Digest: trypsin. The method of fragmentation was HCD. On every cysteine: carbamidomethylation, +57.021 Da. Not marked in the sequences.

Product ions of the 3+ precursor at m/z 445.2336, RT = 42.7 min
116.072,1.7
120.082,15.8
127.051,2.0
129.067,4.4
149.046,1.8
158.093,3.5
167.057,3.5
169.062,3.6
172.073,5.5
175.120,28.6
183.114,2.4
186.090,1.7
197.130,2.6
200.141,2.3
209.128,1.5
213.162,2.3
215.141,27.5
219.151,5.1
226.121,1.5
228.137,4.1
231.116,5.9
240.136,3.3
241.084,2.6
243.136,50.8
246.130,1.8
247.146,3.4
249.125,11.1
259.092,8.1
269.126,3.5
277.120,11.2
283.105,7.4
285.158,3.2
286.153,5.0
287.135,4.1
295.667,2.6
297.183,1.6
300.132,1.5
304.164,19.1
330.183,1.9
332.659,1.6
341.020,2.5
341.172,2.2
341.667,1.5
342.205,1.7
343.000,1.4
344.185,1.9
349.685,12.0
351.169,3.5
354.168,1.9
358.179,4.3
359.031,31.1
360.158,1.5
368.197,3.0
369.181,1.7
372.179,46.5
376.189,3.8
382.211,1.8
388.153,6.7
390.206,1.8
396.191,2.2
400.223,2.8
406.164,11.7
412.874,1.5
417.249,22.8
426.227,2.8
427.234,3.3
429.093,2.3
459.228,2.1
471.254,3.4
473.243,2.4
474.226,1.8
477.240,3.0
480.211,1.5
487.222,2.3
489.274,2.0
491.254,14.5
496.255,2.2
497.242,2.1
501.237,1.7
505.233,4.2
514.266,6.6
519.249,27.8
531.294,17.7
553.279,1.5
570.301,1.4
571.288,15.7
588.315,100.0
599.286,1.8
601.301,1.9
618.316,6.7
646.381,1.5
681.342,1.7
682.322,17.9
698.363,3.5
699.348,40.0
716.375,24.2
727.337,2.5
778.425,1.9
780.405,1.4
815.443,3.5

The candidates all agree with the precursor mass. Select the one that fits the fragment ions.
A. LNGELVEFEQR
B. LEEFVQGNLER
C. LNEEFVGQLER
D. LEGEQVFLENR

B (LEEFVQGNLER).

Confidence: very strong, 99%
Fragment assignments:
y5	588.315
b2	243.136
b3	372.179
y6-NH3	699.348
y1	175.120
b4	519.249
a2	215.141
y6	716.375
y3	417.249
y2	304.164
y4	531.294
F immonium	120.082
y5-NH3	571.288
a4	491.254
y6-H2O^2+	349.685
internal EEF	406.164
internal EF	277.120
internal EF-CO	249.125
internal EE	259.092
b5	618.316
internal EEF-H2O	388.153
y4-NH3	514.266
internal GN	172.073
internal FV-CO	219.151
y2-H2O	286.153
internal EFV-H2O	358.179
internal EEFV	505.233
y2-NH3	287.135
internal VQ	228.137
internal EFV	376.189
y1-NH3	158.093
y7	815.443
y6-H2O	698.363
internal FV	247.146
internal VQG	285.158
y3-NH3	400.223
internal EE-H2O	241.084
y8-NH3^2+	473.243
internal VQ-CO	200.141
b3-H2O	354.168
a3	344.185
internal QG	186.090
b4-H2O	501.237
internal QGN	300.132
y3^2+	209.128
y5-H2O	570.301